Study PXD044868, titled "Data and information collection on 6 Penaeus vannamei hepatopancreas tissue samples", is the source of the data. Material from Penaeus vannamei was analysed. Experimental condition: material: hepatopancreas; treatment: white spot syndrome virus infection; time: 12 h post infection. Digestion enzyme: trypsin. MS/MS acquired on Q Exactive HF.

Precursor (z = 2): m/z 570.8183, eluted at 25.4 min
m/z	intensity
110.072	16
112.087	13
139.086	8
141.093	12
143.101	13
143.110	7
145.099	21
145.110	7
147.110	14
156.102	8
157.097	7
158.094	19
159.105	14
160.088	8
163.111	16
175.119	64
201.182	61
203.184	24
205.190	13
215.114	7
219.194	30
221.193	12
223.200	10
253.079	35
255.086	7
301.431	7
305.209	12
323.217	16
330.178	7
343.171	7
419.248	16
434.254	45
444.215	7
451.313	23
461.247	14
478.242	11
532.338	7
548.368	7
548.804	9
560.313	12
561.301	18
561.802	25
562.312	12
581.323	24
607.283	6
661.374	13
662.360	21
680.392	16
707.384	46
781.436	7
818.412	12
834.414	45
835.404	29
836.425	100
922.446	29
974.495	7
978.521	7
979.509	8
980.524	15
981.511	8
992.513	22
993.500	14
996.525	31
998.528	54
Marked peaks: {"immonium R-17": 112.09, "y1-17": 158.09, "y1": 175.12, "y2-17": 215.11, "y3-17": 343.17, "b1": 434.25, "y4-17": 444.22, "y4": 461.25, "y5": 560.31, "b2": 581.32, "b3": 680.39, "y6": 707.38, "b4": 781.44}
Best hit: (+304.21)-EFVTQGR
Est. probability: 0.98
Chemical formula: C43[13C]7H81N14[15N]O15; Monoisotopic mass: 1139.6242 Da; Bonds covered: 5 of 6; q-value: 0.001; Protein match: Myosin heavy chain type 2 (MYH2, K4Q2S1); Position in protein: 410-416; Organism: Penaeus vannamei; Neutral mass: 1139.622 Da; Specificity: one end was not made by the enzyme